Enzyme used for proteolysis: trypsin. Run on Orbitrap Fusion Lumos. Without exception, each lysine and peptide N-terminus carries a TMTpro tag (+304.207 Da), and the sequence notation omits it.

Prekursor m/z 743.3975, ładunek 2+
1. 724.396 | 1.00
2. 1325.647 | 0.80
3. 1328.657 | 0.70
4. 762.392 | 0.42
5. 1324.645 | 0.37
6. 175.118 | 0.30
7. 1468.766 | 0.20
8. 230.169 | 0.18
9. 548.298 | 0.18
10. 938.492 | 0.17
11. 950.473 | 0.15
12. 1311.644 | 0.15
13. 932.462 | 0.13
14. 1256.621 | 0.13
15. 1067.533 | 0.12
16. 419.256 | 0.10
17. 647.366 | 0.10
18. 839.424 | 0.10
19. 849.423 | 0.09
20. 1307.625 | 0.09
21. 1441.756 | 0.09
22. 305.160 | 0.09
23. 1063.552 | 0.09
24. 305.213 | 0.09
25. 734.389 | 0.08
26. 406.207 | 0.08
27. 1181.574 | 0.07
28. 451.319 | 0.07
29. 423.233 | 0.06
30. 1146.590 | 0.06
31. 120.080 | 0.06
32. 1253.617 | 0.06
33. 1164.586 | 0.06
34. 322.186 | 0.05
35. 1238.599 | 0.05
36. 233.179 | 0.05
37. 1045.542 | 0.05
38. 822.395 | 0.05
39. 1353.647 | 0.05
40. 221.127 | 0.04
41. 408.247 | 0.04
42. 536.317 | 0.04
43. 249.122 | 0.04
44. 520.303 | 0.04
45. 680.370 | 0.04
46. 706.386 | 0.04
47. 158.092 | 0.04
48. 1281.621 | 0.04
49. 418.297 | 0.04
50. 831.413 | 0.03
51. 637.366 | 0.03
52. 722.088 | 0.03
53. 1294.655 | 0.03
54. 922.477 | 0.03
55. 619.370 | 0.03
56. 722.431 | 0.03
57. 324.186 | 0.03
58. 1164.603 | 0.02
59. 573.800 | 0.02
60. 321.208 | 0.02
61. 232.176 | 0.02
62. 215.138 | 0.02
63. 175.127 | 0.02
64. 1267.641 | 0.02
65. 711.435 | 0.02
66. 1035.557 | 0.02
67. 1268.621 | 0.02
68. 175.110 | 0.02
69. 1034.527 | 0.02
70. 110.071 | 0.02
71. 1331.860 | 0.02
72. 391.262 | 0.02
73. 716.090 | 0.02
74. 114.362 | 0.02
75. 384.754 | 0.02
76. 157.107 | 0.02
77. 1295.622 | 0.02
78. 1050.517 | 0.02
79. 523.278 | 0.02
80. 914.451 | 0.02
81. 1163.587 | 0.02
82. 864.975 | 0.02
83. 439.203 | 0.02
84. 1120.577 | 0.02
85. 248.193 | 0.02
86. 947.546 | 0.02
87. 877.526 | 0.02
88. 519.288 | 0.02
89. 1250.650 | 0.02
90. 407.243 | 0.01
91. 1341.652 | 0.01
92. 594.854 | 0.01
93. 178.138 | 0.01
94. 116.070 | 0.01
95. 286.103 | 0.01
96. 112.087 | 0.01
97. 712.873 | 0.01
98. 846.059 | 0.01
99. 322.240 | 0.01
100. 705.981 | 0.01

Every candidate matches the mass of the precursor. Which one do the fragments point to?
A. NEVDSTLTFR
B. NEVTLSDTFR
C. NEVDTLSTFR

Option A. Matched ions (b and y): 17 for A, 11 for B and 13 for C.

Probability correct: 0.99
Fragment annotation: y1 (175.118); y2 (322.186); y3 (423.233); y4 (536.317); y5 (637.366); y6 (724.396); y7 (839.424); y8 (938.492); y9 (1067.533); b1 (419.256); b2 (548.298); b3 (647.366); b4 (762.392); b5 (849.423); b6 (950.473); b7 (1063.552); b8 (1164.603); y1-H2O (157.107); y1-NH3 (158.092); y2-NH3 (305.160); y3-NH3 (406.207); y4-NH3 (519.288); y6-H2O (706.386); y7-NH3 (822.395); b5-H2O (831.413); b6-H2O (932.462); b7-H2O (1045.542); b8-H2O (1146.590); b9-NH3 (1294.655); a1 (391.262); a2 (520.303); a3 (619.370); a6 (922.477); a7 (1035.557); parent-H2O^2 (734.389); internal TL (215.138); internal TF-CO (221.127); internal TF (249.122); imm. R-NH3 (112.087); imm. F (120.080); cleaved tag (305.213)